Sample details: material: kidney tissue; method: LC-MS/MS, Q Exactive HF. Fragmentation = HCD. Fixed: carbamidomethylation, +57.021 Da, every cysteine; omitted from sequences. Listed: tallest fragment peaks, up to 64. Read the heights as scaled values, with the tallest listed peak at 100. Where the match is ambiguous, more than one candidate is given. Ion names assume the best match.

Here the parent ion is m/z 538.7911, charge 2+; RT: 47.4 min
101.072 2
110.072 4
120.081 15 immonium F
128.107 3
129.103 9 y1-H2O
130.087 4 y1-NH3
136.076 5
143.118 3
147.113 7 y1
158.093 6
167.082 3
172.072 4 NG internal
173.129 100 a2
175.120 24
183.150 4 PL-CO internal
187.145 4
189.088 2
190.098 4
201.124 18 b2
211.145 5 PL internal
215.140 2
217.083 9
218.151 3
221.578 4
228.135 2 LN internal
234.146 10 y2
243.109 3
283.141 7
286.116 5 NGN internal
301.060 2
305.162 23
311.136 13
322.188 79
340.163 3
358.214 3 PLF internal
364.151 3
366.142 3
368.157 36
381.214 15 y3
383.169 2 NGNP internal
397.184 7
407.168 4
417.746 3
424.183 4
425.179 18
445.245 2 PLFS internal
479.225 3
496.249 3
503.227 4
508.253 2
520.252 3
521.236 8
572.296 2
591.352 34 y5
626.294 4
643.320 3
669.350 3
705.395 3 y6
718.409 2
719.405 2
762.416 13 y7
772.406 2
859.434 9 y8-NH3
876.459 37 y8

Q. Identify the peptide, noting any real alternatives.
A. SLNGNPLFSK (99%)

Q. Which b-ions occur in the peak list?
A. b2.

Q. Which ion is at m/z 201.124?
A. m/z: 201.124 | Ion: b2 | Description: the first 2 residues (SL), charge 1+